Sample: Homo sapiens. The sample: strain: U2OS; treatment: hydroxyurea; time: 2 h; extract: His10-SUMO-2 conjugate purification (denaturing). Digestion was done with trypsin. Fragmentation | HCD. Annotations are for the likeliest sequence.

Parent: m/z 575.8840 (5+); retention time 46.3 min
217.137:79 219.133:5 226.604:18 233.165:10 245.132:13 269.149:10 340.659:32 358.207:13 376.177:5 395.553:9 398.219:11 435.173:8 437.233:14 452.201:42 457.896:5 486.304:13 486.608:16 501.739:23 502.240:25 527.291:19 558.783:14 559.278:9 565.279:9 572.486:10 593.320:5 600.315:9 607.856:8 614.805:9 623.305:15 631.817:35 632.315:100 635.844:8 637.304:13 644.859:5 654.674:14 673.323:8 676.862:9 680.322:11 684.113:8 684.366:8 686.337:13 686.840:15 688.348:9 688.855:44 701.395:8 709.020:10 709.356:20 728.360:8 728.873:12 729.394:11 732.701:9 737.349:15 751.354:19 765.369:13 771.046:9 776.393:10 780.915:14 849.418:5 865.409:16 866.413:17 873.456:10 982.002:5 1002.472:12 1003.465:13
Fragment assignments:
m/z 226.604: b3²⁺
m/z 340.659: b5²⁺
m/z 358.207: y3
m/z 376.177: b6²⁺
m/z 435.173: b3-NH3
m/z 452.201: b3
m/z 486.304: y4
m/z 565.279: b4
m/z 572.486: precursor-NH3⁵⁺
m/z 600.315: y16³⁺
m/z 635.844: y12-NH3²⁺
m/z 654.674: y17³⁺
m/z 680.322: b5
m/z 709.020: y18³⁺
m/z 709.356: y18³⁺+i
m/z 732.701: y19³⁺
m/z 751.354: b6
m/z 771.046: y20³⁺
m/z 780.915: y14²⁺
Proposed sequence: (+43.01)-RHDIDAYYTHC(+57.02)LAASRTISDKPNK (probable, 90%)
Formula: C122H191N39O40S
Explained intensity: 27%
Bonds covered: 9 of 23
Protein: Zinc finger protein 462 (ZNF462, Q96JM2)
Location: 1719-1742
Taxon: Homo sapiens
Order not shown by the fragments: R1-D3, T9-H10, C11-D20, P22-K24